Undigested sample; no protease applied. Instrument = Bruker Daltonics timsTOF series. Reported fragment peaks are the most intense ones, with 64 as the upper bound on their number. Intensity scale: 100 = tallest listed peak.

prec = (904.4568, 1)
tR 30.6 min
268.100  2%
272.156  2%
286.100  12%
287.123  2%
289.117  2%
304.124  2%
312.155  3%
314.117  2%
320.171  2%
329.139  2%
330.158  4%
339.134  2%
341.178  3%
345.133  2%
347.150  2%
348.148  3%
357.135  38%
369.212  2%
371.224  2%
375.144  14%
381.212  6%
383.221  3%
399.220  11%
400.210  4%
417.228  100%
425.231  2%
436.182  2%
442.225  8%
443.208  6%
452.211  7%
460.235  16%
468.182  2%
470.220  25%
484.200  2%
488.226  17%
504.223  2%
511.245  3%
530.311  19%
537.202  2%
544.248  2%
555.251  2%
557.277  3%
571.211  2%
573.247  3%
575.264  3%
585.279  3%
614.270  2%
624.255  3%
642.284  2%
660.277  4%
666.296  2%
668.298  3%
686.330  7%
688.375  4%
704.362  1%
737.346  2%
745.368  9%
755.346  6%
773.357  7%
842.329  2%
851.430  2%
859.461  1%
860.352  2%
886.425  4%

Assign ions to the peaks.
- y4, 417.228
- b4-18, 357.135
- b5-18, 470.220
- y5, 530.311
- b5, 488.226
- a5, 460.235
- b4, 375.144
- y4-18, 399.220
- a8, 745.368
- b7, 686.330
- b8, 773.357
- b8-18, 755.346
- y7, 688.375
- parent-18, 886.425
- b6, 585.279
- a6, 557.277
- internal ALPT, 383.221
- internal SAL, 272.156
- internal SALP, 369.212
- y3, 320.171
- a4, 347.150

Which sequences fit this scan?
SESALPTSL (99%)

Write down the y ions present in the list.
y3, y4, y5 and y7.

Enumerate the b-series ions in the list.
b4, b5, b6, b7 and b8.

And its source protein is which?
CREB-binding protein (CREBBP, Q92793), residues 547 to 555.

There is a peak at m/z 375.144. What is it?
It is b4 at m/z 375.144: the first 4 residues (SESA), charge 1+.